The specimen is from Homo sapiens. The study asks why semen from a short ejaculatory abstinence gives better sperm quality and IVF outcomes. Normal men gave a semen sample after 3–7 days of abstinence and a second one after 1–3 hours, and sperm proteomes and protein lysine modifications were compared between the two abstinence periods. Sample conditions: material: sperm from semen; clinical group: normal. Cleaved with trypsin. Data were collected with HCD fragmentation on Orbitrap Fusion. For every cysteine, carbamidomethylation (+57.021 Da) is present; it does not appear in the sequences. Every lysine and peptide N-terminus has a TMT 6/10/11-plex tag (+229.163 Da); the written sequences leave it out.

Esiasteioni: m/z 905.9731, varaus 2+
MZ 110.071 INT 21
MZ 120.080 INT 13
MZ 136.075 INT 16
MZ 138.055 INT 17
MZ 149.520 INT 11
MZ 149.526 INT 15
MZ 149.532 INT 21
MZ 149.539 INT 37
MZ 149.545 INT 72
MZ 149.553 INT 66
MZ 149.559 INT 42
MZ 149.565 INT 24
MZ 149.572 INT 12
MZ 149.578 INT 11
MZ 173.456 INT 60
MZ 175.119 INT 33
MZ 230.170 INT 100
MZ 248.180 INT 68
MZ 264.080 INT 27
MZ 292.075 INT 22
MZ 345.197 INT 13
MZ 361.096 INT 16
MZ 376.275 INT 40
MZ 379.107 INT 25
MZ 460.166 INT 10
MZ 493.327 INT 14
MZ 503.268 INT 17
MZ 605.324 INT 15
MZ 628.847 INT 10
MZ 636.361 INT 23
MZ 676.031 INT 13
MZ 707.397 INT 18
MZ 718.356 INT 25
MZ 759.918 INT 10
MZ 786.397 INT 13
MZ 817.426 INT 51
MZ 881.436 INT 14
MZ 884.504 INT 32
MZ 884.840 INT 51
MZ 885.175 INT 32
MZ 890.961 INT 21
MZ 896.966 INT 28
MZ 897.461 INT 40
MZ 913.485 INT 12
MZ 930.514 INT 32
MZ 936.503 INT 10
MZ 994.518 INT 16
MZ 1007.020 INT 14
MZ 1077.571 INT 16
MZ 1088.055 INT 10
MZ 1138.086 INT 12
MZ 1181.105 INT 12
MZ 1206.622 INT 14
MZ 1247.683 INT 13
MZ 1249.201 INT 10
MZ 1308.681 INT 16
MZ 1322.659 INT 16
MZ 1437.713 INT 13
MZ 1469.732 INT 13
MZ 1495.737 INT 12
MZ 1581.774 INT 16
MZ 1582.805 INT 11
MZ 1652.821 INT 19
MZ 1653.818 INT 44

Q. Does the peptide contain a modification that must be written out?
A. No modifications to list.

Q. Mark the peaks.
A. y1 +R 175.119, y5 605.324, y7 +FE 881.436, y8 +L 994.518, y11 +SQV 1308.681, y12 +E 1437.713, b3 +SGE 503.268, b5 +SQ 718.356, b6 +V 817.426, b7 +L 930.514, b8 +F 1077.571, b9 +E 1206.622, b7-NH3 913.485, p-H2O²⁺ 896.966, p-NH3²⁺ 897.461, immonium F 120.080, tag ion 230.170

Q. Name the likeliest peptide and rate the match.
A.
- SGESQVLFETEISR: 0.99

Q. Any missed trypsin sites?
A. No.